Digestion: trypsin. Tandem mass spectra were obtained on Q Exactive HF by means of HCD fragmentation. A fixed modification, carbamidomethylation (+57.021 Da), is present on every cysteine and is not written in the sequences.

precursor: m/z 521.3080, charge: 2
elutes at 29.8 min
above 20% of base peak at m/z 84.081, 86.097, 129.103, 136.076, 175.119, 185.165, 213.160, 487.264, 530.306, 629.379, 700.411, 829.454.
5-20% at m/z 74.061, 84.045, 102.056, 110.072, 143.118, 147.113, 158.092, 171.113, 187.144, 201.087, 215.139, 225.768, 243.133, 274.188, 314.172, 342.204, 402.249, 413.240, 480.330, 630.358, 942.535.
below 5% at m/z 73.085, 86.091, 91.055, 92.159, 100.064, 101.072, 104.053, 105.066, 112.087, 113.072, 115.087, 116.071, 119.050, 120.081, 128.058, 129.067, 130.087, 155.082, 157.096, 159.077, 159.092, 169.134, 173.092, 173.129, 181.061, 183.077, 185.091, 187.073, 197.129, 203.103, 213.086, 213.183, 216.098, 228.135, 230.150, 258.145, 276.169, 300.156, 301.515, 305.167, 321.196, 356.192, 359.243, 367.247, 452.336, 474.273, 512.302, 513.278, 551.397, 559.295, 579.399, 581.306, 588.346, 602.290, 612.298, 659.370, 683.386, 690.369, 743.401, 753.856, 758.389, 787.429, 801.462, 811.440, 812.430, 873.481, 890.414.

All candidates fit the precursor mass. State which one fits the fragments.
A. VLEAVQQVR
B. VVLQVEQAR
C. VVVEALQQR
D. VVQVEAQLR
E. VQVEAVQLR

VLEAVQQVR, choice A.

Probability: 99%
Interpreted peaks: immonium E-H2O at 84.045, immonium L/I at 86.097, immonium Q at 101.072, immonium E at 102.056, immonium R-NH3 at 112.087, internal AV-CO at 143.118, y1-NH3 at 158.092, internal AV at 171.113, internal EA-CO at 173.092, y1 at 175.119, internal EA-H2O at 183.077, a2 at 185.165, internal EA at 201.087, b2 at 213.160, internal LE-CO at 215.139, internal VQ at 228.135, internal LE at 243.133, y2 at 274.188, internal EAV at 300.156, internal LEA at 314.172, b3 at 342.204, internal VQQ at 356.192, y3 at 402.249, b4 at 413.240, y4-NH3 at 513.278, y4 at 530.306, y5 at 629.379, y6-NH3 at 683.386, y6 at 700.411, y7-H2O at 811.440, y7-NH3 at 812.430, y7 at 829.454, y8 at 942.535